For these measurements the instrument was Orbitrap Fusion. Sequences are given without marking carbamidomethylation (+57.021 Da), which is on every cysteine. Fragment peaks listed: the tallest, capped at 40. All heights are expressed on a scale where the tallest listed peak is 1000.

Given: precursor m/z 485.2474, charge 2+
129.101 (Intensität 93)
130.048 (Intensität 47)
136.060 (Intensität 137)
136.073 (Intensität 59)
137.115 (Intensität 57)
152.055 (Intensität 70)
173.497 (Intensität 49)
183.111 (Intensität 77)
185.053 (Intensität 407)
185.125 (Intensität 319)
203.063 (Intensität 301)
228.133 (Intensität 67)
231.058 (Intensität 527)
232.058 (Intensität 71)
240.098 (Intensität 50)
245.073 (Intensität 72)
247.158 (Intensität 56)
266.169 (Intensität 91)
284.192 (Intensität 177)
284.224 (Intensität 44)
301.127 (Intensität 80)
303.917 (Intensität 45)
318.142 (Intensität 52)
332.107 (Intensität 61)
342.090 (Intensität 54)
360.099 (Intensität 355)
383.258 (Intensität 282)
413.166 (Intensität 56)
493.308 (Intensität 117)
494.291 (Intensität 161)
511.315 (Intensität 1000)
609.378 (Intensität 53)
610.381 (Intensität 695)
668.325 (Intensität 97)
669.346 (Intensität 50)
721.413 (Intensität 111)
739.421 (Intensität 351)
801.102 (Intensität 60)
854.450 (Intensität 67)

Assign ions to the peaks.
185.125: y1, 284.192: y2, 383.258: y3, 511.315: y4, 610.381: y5, 739.421: y6, 854.450: y7, 231.058: b2, 360.099: b3, 493.308: y4-H2O, 494.291: y4-NH3, 721.413: y6-H2O, 342.090: b3-H2O, 203.063: a2, 332.107: a3, 228.133: internal VQ, 245.073: internal DE, 232.058: b2 iso1

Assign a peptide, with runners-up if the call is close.
DDEVQVVR[Label:13C(6)15N(4)], probability 0.99

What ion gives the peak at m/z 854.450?
Peak m/z 854.450 -> y7: the last 7 residues (DEVQVVR), charge 1+.

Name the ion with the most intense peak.
The peak at m/z 511.315 comes from y4, that is, the last 4 residues (QVVR), charge 1+.

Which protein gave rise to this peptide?
Ribosomal protein uL24-like (RPL26L1, Q9UNX3), residues 52 to 59; it is shared, with other genes numbering 1.